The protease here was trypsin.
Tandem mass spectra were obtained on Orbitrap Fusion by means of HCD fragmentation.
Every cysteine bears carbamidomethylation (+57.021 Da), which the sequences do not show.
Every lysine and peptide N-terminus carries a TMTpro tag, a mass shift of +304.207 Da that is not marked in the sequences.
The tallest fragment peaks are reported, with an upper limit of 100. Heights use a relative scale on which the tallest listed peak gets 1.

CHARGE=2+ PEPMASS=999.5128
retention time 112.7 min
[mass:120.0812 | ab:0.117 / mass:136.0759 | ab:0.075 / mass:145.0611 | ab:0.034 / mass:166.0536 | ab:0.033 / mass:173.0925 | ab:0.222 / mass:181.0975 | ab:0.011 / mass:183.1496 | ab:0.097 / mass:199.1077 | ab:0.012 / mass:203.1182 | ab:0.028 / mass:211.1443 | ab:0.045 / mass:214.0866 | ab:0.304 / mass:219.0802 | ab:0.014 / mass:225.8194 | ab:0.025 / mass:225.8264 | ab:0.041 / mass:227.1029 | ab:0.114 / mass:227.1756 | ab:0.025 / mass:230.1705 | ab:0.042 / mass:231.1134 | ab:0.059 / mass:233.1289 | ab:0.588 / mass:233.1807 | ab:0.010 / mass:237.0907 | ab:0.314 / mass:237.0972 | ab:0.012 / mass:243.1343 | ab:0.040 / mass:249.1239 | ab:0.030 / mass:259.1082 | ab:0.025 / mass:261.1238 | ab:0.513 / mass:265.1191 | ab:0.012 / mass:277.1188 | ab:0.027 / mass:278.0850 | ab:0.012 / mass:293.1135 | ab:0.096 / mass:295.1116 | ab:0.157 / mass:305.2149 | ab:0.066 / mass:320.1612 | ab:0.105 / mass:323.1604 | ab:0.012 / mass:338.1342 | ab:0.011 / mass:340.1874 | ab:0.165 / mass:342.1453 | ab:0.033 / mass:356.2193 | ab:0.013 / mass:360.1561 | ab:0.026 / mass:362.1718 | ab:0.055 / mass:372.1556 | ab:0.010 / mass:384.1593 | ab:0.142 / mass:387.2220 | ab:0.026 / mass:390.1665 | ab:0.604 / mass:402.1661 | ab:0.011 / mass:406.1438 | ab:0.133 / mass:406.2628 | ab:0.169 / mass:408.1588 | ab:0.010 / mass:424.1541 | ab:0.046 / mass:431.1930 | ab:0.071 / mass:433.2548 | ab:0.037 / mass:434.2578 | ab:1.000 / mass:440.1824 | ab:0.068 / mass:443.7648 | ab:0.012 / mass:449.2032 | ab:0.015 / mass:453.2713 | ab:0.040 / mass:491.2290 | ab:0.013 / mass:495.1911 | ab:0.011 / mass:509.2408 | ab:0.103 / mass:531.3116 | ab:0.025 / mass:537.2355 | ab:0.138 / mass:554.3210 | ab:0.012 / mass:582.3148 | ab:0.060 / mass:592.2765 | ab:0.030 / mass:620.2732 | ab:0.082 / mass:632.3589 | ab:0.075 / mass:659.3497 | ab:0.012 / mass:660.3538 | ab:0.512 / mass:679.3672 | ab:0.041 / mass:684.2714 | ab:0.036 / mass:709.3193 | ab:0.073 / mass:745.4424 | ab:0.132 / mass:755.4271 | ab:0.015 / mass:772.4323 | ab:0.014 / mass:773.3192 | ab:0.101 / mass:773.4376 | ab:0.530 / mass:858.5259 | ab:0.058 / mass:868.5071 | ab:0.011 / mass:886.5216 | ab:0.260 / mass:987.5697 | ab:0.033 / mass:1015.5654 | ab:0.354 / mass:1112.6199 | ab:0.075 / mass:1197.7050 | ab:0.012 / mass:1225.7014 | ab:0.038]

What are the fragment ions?
y2+ +M[Oxidation]A = 237.0907 | y3+ +F = 384.1593 | y6+ +PYE = 773.3192 | b1+ +E = 434.2578 | b2+ +P = 531.3116 | b3+ +E = 660.3538 | b4+ +L = 773.4376 | b5+ +L = 886.5216 | b6+ +E = 1015.5654 | b7+ +P = 1112.6199 | b8+ +I = 1225.7014 | y2-CH4SO+ = 173.0925 | y2-H2O+ = 219.0802 | y3-CH4SO+ = 320.1612 | y4-CH4SO+ = 449.2032 | y4-H2O+ = 495.1911 | y6-CH4SO+ = 709.3193 | b4-H2O+ = 755.4271 | b5-H2O+ = 868.5071 | a1+ = 406.2628 | a3+ = 632.3589 | a4+ = 745.4424 | a5+ = 858.5259 | a6+ = 987.5697 | a8+ = 1197.7050 | internal-PI-CO = 183.1496 | internal-PE-CO = 199.1077 | internal-PI = 211.1443 | internal-PE = 227.1029 | internal-LL = 227.1756 | internal-PY-CO = 233.1289 | internal-EL = 243.1343 | internal-EF-CO = 249.1239 | internal-EF-H2O = 259.1082 | internal-PY = 261.1238 | internal-YE-CO = 265.1191 | internal-EF = 277.1188 | internal-YE = 293.1135 | internal-FM[Oxidation] = 295.1116 | internal-PEL = 340.1874 | internal-ELL = 356.2193 | internal-PYE-H2O = 372.1556 | internal-PYE = 390.1665 | internal-EFM[Oxidation]-H2O = 406.1438 | internal-EFM[Oxidation] = 424.1541 | internal-YEF = 440.1824 | internal-PELL = 453.2713 | internal-PYEF = 537.2355 | internal-PELLE = 582.3148 | internal-PELLEP = 679.3672 | internal-PYEFM[Oxidation] = 684.2714 | Imm-F = 120.0812 | Imm-Y = 136.0759 | intact tag = 305.2149

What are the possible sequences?
* EPELLEPIPYEFM[Oxidation]A, probability 99%

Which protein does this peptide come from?
Large ribosomal subunit protein eL21 (Rpl21, P20280), residues 147 to 160; the same sequence is also encoded elsewhere (other genes: 3).

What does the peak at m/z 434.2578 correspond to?
m/z 434.2578 represents b1+, namely the first residue (E), charge 1+.

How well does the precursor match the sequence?
Referenced to the computed m/z of 999.5087, the error is +4.1 ppm.

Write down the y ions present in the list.
y2, y3 and y6.